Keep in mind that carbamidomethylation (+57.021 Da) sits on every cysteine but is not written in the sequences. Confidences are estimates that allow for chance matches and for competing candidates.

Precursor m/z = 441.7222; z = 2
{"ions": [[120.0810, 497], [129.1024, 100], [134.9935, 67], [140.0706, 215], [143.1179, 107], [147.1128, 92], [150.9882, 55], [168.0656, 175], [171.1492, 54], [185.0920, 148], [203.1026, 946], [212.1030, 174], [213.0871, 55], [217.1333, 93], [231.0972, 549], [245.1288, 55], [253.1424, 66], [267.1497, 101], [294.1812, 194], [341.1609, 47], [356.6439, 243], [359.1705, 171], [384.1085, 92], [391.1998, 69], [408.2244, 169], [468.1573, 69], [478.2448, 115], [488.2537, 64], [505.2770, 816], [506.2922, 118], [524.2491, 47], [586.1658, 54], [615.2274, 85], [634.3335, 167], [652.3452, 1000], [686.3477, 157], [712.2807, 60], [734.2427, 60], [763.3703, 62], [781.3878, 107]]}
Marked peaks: y1 (147.1128), y2 (294.1812), y3 (408.2244), y4 (505.2770), y4++ (253.1424), y5 (652.3452), y6 (781.3878), y6++ (391.1998), b2 (231.0972), y1-H2O (129.1024), y4-NH3 (488.2537), y6-H2O (763.3703), b2-H2O (213.0871), a2 (203.1026), internal PN (212.1030), internal FP-CO (217.1333), internal FP (245.1288), internal FPN (359.1705), imm F (120.0810)
Top hit: TEFPNFK
Estimated confidence: very strong, 99%
Modified residues: none
Chemical formula: C42H59N9O12
Backbone bonds with an ion: 6 of 6

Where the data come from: The analysed material came from Homo sapiens. Fragmentation technique: HCD.